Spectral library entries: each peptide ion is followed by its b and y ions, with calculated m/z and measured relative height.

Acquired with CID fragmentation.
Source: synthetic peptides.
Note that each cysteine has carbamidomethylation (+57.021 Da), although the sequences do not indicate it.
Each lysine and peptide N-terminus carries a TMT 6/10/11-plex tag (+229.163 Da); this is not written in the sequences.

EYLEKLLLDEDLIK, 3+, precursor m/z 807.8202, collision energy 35
359.213  4.0 (b1)
376.276  17.0 (y1)
489.360  11.0 (y2)
522.276  5.0 (b2)
561.334  18.0 (b5^2)
602.444  35.0 (y3)
617.876  35.0 (b6^2)
635.360  3.0 (b3)
674.418  60.0 (b7^2)
717.471  14.0 (y4)
730.960  42.0 (b8^2)
764.403  9.0 (b4)
788.474  100.0 (b9^2)
829.529  13.0 (y10^2)
846.513  31.0 (y5)
852.995  19.0 (b10^2)
894.050  6.0 (y11^2)
910.508  88.0 (b11^2)
950.592  4.0 (y12^2)
961.540  20.0 (y6)
967.050  34.0 (b12^2)
1023.592  20.0 (b13^2)
1032.124  17.0 (y13^2)
1074.624  17.0 (y7)
1121.661  1.0 (b5)
1187.708  8.0 (y8)
1300.792  2.0 (y9)
1347.829  2.0 (b7)
1460.913  1.0 (b8)

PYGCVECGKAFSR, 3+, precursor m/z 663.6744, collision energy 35
409.219  2.3 (y3)
447.772  7.0 (y6^2)
480.257  7.0 (y4)
490.286  9.3 (b2)
527.787  55.8 (y7^2)
547.308  7.0 (b3)
592.308  11.6 (y8^2)
641.842  100.0 (y9^2)
707.338  18.6 (b4)
721.858  4.7 (y10^2)
750.368  25.6 (y11^2)
755.383  25.6 (b9^2)
790.902  20.9 (b10^2)
806.407  16.3 (b5)
831.900  18.6 (y12^2)
837.514  4.7 (y5)
864.436  23.3 (b11^2)
894.536  9.3 (y6)
907.952  51.2 (b12^2)
935.449  30.2 (b6)
1054.567  7.0 (y7)
1095.480  2.3 (b7)
1183.609  4.7 (y8)

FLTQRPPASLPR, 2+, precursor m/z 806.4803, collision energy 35
272.172  7.0 (y2)
377.239  33.0 (b1)
385.256  3.0 (y3)
447.269  1.0 (y8^2)
472.288  7.0 (y4)
490.323  26.0 (b2)
511.299  5.0 (y9^2)
543.325  7.0 (y5)
561.823  3.0 (y10^2)
570.840  6.0 (b8^2)
591.370  12.0 (b3)
614.356  16.0 (b9^2)
618.365  5.0 (y11^2)
640.378  22.0 (y6)
670.898  30.0 (b10^2)
719.429  43.0 (b4)
737.430  100.0 (y7)
875.530  50.0 (b5)
893.532  6.0 (y8)
972.583  2.0 (b6)
1021.590  3.0 (y9)
1069.636  4.0 (b7)
1122.638  8.0 (y10)
1140.673  3.0 (b8)
1227.705  6.0 (b9)
1235.722  45.0 (y11)
1340.789  22.0 (b10)
1437.842  18.0 (b11)

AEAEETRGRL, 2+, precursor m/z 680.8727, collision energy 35
301.207  1.0 (b1)
345.224  2.0 (y3)
430.250  7.0 (b2)
466.251  2.0 (y8^2)
501.287  2.0 (b3)
508.764  2.0 (b7^2)
602.373  13.0 (y5)
615.325  100.0 (b9^2)
630.330  8.0 (b4)
731.416  3.0 (y6)
759.372  9.0 (b5)
860.420  1.0 (b6)
931.496  5.0 (y8)
1016.521  3.0 (b7)

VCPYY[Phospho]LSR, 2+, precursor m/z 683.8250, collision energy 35
262.151  8.0 (y2)
329.239  61.0 (b1)
375.235  12.0 (y3)
391.168  1.0 (y5^2)
439.694  4.0 (y6^2)
489.269  81.0 (b2)
519.709  11.0 (y7^2)
586.322  6.0 (b3)
618.265  11.0 (y4)
749.385  37.0 (b4)
781.328  10.0 (y5)
878.381  100.0 (y6)
992.415  48.0 (b5)
1038.411  77.0 (y7)
1105.499  34.0 (b6)
1192.531  17.0 (b7)